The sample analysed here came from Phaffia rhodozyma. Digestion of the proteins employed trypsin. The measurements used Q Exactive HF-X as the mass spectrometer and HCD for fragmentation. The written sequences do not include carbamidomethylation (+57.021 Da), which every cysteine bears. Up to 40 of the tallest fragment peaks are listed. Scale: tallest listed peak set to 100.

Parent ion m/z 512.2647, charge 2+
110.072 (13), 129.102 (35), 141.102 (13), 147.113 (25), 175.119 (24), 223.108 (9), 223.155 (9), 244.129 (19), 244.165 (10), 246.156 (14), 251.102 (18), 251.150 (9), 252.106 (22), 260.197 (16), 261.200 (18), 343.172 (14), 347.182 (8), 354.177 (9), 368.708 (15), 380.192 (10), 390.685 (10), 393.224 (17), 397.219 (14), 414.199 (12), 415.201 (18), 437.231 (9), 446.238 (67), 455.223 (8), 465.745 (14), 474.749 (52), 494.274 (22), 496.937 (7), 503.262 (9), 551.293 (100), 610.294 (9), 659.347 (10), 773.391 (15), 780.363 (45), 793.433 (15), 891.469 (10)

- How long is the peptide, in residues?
  Residue count: 8.

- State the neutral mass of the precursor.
  Taking the proton mass 1.00728 off the m/z and then multiplying by 2 gives 1022.515 Da.

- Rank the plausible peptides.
  ETK[GG]GTFAR [high]

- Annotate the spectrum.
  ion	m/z
y1	175.119
y2	246.156
y3	393.224
y4	494.274
y5	551.293
y6	793.433
y6²⁺	397.219
b3-H2O	455.223
precursor-H2O²⁺	503.262

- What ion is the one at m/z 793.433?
  Ion: y6. m/z: 793.433. Corresponds to the last 6 residues (KGTFAR), charge 1+.